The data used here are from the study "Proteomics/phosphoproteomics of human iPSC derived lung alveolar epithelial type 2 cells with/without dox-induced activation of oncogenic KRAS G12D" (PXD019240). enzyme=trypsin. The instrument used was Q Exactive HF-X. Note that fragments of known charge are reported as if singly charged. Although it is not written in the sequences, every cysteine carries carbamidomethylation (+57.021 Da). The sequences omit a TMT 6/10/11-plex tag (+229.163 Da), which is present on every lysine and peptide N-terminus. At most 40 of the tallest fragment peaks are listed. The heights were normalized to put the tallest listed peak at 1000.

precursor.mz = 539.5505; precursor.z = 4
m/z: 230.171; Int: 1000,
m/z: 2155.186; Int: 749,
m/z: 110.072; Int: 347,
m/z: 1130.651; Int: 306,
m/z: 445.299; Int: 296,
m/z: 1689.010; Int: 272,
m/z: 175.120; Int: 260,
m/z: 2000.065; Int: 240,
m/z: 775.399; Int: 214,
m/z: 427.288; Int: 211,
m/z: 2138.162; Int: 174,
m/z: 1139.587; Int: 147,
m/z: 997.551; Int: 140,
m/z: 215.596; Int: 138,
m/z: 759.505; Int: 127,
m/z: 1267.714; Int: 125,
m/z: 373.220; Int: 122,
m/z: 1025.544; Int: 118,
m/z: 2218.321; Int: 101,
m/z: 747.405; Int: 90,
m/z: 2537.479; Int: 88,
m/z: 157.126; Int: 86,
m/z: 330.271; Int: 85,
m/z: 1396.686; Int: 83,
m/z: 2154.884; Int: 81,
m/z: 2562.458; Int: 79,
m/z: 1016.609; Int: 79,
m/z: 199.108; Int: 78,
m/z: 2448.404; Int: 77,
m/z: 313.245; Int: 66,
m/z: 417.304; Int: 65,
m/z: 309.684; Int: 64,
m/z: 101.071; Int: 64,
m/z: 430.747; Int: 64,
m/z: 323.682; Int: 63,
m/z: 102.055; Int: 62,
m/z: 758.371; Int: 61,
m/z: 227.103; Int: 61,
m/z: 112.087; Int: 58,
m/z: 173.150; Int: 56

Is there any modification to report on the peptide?
No modification to report.

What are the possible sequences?
* RMEELHNQEVQKR (prob. 0.99)

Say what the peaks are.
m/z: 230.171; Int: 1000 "intact tag",
m/z: 2155.186; Int: 749 "prec",
m/z: 110.072; Int: 347 "imm(H)",
m/z: 1130.651; Int: 306 "y7",
m/z: 445.299; Int: 296 "?",
m/z: 1689.010; Int: 272 "?",
m/z: 175.120; Int: 260 "y1",
m/z: 2000.065; Int: 240 "?",
m/z: 775.399; Int: 214 "b4",
m/z: 427.288; Int: 211 "?",
m/z: 2138.162; Int: 174 "?",
m/z: 1139.587; Int: 147 "b7",
m/z: 997.551; Int: 140 "a6",
m/z: 215.596; Int: 138 "?",
m/z: 759.505; Int: 127 "y4",
m/z: 1267.714; Int: 125 "y8",
m/z: 373.220; Int: 122 "?",
m/z: 1025.544; Int: 118 "b6",
m/z: 2218.321; Int: 101 "?",
m/z: 747.405; Int: 90 "a4",
m/z: 2537.479; Int: 88 "?",
m/z: 157.126; Int: 86 "?",
m/z: 330.271; Int: 85 "?",
m/z: 1396.686; Int: 83 "b9",
m/z: 2154.884; Int: 81 "?",
m/z: 2562.458; Int: 79 "?",
m/z: 1016.609; Int: 79 "y6",
m/z: 199.108; Int: 78 "?",
m/z: 2448.404; Int: 77 "?",
m/z: 313.245; Int: 66 "?",
m/z: 417.304; Int: 65 "?",
m/z: 309.684; Int: 64 "?",
m/z: 101.071; Int: 64 "imm(Q)",
m/z: 430.747; Int: 64 "?",
m/z: 323.682; Int: 63 "b3²⁺",
m/z: 102.055; Int: 62 "imm(E)",
m/z: 758.371; Int: 61 "b4-NH3",
m/z: 227.103; Int: 61 "?",
m/z: 112.087; Int: 58 "imm(R-NH3)",
m/z: 173.150; Int: 56 "?"

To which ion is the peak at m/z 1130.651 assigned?
The peak at m/z 1130.651 is y7: the last 7 residues (NQEVQKR), charge 1+.

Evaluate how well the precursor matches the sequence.
Theory gives m/z 539.5506; the error is then -0.2 ppm.